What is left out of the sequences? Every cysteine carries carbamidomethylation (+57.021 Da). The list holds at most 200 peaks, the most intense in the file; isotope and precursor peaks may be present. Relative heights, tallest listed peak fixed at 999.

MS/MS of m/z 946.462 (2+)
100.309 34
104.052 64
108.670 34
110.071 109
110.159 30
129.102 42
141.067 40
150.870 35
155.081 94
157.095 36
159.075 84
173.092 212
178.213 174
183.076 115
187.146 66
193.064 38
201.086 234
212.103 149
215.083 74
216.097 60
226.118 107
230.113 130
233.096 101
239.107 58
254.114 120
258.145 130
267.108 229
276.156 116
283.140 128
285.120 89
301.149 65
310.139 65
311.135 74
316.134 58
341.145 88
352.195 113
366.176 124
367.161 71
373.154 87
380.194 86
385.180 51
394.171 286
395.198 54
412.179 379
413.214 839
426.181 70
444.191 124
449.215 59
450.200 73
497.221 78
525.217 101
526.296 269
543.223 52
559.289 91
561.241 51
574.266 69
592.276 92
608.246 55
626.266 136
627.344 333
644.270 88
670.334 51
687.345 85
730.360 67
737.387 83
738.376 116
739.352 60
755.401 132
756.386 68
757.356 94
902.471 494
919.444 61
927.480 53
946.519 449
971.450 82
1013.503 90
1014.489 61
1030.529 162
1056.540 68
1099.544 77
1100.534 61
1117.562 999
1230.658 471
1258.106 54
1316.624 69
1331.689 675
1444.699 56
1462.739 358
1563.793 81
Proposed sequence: EAAGTMTLSQFQTLHEK
Confidence: 0.99
Modified residues: none
Calculated monoisotopic mass: 1890.9146 Da
Intensity explained: 69%
Bonds covered: 13 of 16
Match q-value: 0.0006
Precursor neutral mass: 1890.909 Da
Fragment assignments:
104.052,immonium M
110.071,immonium H
129.102,y1-H2O
141.067,int(GT-H2O)
159.075,int(GT)
173.092,a2
183.076,b2-H2O
201.086,b2
212.103,int(QT-H2O)
215.083,int(TM-H2O)
216.097,int(SQ)
230.113,int(QT)
233.096,int(TM)
254.114,b3-H2O
258.145,y2-H2O
267.108,int(HE)
276.156,y2
301.149,int(AAGT)
311.135,b4-H2O
352.195,int(TLH)
380.194,int(LHE)
395.198,y3-H2O
412.179,b5-H2O
413.214,y3
526.296,y4
543.223,b6-H2O
559.289,y9^2
561.241,b6
627.344,y5
644.270,b7-H2O
737.387,y6-H2O
738.376,y6-NH3
755.401,y6
757.356,b8-H2O
902.471,y7
1013.503,y8-NH3
1030.529,y8
1099.544,y9-H2O
1100.534,y9-NH3
1117.562,y9
1230.658,y10
1331.689,y11
1444.699,y12-H2O
1462.739,y12
1563.793,y13

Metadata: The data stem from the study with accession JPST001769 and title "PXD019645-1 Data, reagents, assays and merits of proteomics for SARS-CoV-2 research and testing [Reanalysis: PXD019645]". Proteins were cut into peptides with trypsin. The experiment used Orbitrap Fusion Lumos as its mass spectrometer.